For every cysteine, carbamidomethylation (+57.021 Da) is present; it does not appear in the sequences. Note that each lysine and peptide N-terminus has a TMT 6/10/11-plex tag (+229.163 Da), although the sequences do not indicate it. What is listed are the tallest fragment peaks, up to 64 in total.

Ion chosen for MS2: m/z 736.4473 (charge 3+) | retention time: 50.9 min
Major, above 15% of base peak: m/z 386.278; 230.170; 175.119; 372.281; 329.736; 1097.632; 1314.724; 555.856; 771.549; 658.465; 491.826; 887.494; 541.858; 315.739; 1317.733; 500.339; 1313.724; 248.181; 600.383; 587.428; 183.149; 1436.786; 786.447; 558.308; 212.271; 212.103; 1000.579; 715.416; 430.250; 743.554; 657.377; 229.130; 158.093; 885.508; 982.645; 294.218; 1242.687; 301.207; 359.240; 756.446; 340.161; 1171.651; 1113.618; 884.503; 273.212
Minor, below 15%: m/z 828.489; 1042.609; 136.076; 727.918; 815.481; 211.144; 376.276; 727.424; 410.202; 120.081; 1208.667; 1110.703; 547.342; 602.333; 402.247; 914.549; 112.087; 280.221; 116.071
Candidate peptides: {"KAIPNQPLTGEALLQR": "99%"}
Chemical formula: C93[13C]8H173N25[15N]2O27
Backbone bonds with an ion: 10 of 15
Source protein: SpoVT-AbrB domain-containing protein (Synpcc7942_2255, Q31KY4)
Residues: 4-19
Observed mass: 2206.320 Da
Order taken from the database: P4-N5, G10-E11, A12-Q15
Peak annotations: imm R-17 = 112.087, y1-17 = 158.093, y1 = 175.119, int. IP-28 = 183.149, int. IP = 211.144, int. PN = 212.103, whole tag = 230.170, b1^2+ = 294.218, b2^2+ = 329.736, int. PNQ = 340.161, b3^2+ = 386.278, b5^2+ = 491.826, b6-17^2+ = 547.342, b6^2+ = 555.856, b1 = 587.428, y5 = 600.383, b2 = 658.465, a3 = 743.554, b3 = 771.549, y7 = 786.447, y8 = 887.494, b5 = 982.645, y9 = 1000.579, y10 = 1097.632, b6 = 1110.703, y11-17 = 1208.667, y13 = 1436.786
Probably co-isolated: AEQVVAGVELAR/2 at m/z 735.93, with y3 = 359.240, b2 = 430.250, b3 = 558.308, b4 = 657.377, b5 = 756.446, b7 = 884.503

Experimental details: Organism(s): Synechococcus elongatus PCC 7942 = FACHB-805. Sample conditions: strain: PCC 7942. The sample was digested using trypsin. Analysis was carried out on Q Exactive HF.